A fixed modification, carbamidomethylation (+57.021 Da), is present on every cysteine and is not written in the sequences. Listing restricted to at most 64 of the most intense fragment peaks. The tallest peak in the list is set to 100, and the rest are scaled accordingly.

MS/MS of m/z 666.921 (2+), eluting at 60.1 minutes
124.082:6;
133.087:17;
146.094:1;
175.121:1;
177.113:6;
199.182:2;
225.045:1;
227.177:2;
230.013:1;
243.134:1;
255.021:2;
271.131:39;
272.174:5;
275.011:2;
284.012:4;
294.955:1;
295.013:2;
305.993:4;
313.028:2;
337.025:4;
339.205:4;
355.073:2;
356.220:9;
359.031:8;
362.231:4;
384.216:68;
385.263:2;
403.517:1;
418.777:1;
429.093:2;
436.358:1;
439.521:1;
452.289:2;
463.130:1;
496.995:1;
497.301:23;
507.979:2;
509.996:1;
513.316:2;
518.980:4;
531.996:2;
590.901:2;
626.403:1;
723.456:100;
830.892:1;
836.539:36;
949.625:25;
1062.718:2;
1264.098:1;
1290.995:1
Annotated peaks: y6 at 723.46 | b3 at 384.22 | b2 at 271.13 | y7 at 836.54 | y8 at 949.63 | b4 at 497.30 | a3 at 356.22 | y2 at 272.17 | int(PLQ) at 339.21 | y6(2+) at 362.23 | int(IL) at 227.18 | int(LPLQ) at 452.29 | int(IL-28) at 199.18 | y3 at 385.26 | y4 at 513.32 | y9 at 1062.72 | a2 at 243.13 | y5 at 626.40 | y7(2+) at 418.78 | y1 at 175.12
Suggested sequence: (ac)-DILLLPLQLPR, 99%
Theoretical neutral mass: 1331.8177 Da | Explained intensity: 79% | Measured neutral mass: 1331.827 Da | Stretches of unproven order: D1-I2

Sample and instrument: The origin of the sample is Homo sapiens. Enzyme used for proteolysis: trypsin. Tandem mass spectra were obtained by HCD.